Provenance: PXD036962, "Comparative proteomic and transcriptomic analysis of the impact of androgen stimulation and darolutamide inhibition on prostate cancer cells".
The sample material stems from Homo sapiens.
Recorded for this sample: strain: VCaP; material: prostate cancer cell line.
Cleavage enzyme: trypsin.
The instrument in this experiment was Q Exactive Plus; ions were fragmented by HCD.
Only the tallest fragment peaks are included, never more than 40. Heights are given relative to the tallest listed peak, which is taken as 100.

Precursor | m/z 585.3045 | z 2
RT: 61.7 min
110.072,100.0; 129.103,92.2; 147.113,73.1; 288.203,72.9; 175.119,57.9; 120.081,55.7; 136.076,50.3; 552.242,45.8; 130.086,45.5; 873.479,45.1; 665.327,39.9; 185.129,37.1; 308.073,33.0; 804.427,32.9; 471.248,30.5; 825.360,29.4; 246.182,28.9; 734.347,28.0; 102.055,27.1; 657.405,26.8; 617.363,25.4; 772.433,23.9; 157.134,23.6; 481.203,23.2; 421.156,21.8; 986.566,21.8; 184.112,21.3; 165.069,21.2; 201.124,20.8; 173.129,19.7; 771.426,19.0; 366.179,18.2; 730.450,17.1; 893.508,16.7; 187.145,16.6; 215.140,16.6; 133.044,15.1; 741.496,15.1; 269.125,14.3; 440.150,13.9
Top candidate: [Formyl]-SLHDALC[Carbamidomethyl]VVK (prob. 75%) / S[Formyl]LHDALC[Carbamidomethyl]VVK (prob. 15%)
Organism: Homo sapiens; Neutral mass: 1168.594 Da
Peak annotations (top candidate):
110.072  immonium H
129.103  y1-H2O
147.113  y1
552.242  b5
130.086  y1-NH3
665.327  b6
804.427  y7
471.248  y8^2
825.360  b7
246.182  y2
481.203  b4
201.124  a2
366.179  b3
133.044  immonium C(cam)